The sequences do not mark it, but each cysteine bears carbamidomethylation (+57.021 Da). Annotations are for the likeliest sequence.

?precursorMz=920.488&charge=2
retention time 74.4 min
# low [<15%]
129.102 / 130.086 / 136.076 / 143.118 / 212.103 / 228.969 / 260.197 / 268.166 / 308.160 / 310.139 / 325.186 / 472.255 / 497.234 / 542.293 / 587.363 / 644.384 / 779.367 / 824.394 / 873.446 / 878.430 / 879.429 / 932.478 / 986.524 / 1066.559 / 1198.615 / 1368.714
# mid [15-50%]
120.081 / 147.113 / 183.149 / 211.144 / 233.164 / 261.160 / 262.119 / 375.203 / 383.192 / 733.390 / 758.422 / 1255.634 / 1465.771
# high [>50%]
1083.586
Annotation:
mz,ion
147.113,y1
260.197,y2
587.363,y5
644.384,y6
758.422,y7
873.446,y8
986.524,y9
1083.586,y10
542.293,y10^2+
1198.615,y11
1255.634,y12
1368.714,y13
1465.771,y14
733.390,y14^2+
261.160,b2
375.203,b3
472.255,b4
129.102,y1-18
130.086,y1-17
1066.559,y10-17
233.164,a2
183.149,int PL-28
211.144,int PL
212.103,int NP
262.119,int FN
268.166,int PLG
325.186,int NPL
383.192,int PLGD
497.234,int PLDNG
120.081,immonium F
Proposed sequence: IFNPLGDPLDNGPMVIK
Reliability: firm, 99%
Competing matches: -
Modified residues: none | Calculated monoisotopic mass: 1838.9601 Da | Intensity explained: 89%

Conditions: Experimental condition: organism: Metallosphaera javensis and Candidatus Micrarchaeota ARM-1; material: whole cells; treatment: co-culture with symbiont ARM-1. Cleavage enzyme: trypsin. The mass spectrometer used was Orbitrap Exploris 480, with HCD as the fragmentation method.